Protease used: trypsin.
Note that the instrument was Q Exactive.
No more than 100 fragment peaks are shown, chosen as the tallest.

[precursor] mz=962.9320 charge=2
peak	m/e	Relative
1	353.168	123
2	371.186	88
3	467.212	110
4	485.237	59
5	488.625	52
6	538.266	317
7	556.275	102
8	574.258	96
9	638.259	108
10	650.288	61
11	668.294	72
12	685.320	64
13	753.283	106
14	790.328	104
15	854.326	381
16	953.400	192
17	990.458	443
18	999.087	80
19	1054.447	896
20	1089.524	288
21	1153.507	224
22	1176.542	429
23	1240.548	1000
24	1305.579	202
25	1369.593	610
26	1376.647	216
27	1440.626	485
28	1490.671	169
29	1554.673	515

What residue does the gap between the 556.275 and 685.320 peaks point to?
Spacing 129.045 -> glutamate (E), residue mass 129.043.

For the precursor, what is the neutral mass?
(m/z − 1.00728) × 2 = 1923.849 Da.

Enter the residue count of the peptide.
Peptide length = 18 residues.

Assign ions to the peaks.
638.26 → y6
753.28 → y7 +D
854.33 → y8 +T
953.40 → y9 +V
1054.45 → y10 +T
1153.51 → y11 +V
1240.55 → y12 +S
1369.59 → y13 +E
1440.63 → y14 +A
1554.67 → y15 +N
485.24 → b4
556.28 → b5 +A
685.32 → b6 +E
574.26 → y6-CH4SO
790.33 → y8-CH4SO
1089.52 → y11-CH4SO
1490.67 → y15-CH4SO
538.27 → b5-H2O
668.29 → b6-NH3

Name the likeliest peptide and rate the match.
EQLNAESVTVTDM[Oxidation]SGDGR
Est. probability: 0.99
Also possible: none in contention

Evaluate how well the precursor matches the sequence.
m/z (calc) = 962.9313; error = +0.8 ppm.

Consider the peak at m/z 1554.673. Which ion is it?
mz=1554.673; ion=y15; description=the last 15 residues (NAESVTVTDMSGDGR), charge 1+

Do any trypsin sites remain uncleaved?
No missed sites.